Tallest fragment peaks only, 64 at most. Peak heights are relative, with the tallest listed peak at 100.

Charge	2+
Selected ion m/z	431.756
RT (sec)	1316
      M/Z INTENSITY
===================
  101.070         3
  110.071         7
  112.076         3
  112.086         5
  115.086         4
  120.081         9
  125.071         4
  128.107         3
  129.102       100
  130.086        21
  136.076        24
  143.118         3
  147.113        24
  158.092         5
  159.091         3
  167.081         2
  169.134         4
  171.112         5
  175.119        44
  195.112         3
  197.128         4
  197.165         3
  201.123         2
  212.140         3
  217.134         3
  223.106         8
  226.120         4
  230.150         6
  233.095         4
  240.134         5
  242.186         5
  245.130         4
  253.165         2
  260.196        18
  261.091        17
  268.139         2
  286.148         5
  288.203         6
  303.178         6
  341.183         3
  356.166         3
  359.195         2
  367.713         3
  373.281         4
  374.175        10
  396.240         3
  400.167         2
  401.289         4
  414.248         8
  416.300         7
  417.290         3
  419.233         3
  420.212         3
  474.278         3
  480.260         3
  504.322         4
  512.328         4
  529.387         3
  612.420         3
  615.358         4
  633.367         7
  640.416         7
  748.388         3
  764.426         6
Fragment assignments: y1-H2O 129.102, y1-NH3 130.086, y1 147.113, b2-H2O 212.140, b2 230.150, y2-H2O 242.186, y2 260.196, b3-H2O 341.183, b3 359.195, y3 373.281, y4 504.322, y5-H2O 615.358, y5 633.367
Putative peptide: TKEMILK
P(correct): 99%
Lower-ranked matches: -
Molecular formula: C38H71N9O11S
Intensity explained: 41%
Backbone bonds with an ion: 5 of 6
Order not fixed by the main ion series: T1-K2

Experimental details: Sample details: run type: standard. Fragmentation: HCD. The peptides are synthetic standards.